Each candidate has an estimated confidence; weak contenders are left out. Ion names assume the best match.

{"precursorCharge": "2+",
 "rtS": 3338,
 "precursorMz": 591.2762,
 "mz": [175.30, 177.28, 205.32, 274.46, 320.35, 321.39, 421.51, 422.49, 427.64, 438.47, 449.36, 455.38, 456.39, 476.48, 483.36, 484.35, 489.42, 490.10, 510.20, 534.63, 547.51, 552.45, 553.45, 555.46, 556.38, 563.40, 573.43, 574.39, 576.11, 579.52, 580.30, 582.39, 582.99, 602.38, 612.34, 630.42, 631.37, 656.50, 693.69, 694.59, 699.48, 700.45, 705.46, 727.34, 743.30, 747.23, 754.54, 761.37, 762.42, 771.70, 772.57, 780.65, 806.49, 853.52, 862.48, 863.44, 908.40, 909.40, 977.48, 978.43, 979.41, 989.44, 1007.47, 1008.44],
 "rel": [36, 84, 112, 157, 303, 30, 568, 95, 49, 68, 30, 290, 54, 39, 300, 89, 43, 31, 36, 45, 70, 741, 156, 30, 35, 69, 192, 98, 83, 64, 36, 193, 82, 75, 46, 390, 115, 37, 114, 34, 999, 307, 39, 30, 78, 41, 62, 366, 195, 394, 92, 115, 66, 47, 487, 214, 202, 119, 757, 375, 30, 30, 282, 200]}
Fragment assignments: y5 at 699.48; y7 at 977.48; y4 at 552.45; y3 at 421.51; y6 at 862.48; b5 at 630.42; y7 13C at 978.43; b6 at 761.37; y5 13C at 700.45; b3 at 320.35; b4 at 483.36; b8 at 1007.47; y6 13C at 863.44; b7 at 908.40; b8 13C at 1008.44; b6 13C at 762.42; precursor-H2O^2+ at 582.39; y2 at 274.46; y4 13C at 553.45; b7 13C at 909.40; b5 13C at 631.37; b2 at 205.32; y3 13C at 422.49; b4 13C at 484.35; a2 at 177.28; b6-H2O at 743.30; a5 at 602.38; b5-H2O at 612.34; y7^2+ at 489.42; y1 at 175.30; b8-H2O at 989.44
Best match: GFDYFMFVR - 99%
Modified residues: none
Theoretical neutral mass: 1180.5376 Da
Mass error: +0.2 ppm
Observed mass: 1180.538 Da

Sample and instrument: Sample origin: Chlamydomonas reinhardtii. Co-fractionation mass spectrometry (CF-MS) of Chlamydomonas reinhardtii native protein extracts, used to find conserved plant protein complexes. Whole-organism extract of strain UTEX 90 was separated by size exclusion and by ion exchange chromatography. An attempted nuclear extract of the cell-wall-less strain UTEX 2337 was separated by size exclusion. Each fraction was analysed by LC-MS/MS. Recorded for this sample: run type: fraction series; material: whole cells; fraction: 50. The protease here was trypsin. Fragmentation was done with CID. MS2 resolution: low (0.5 m/z tolerance).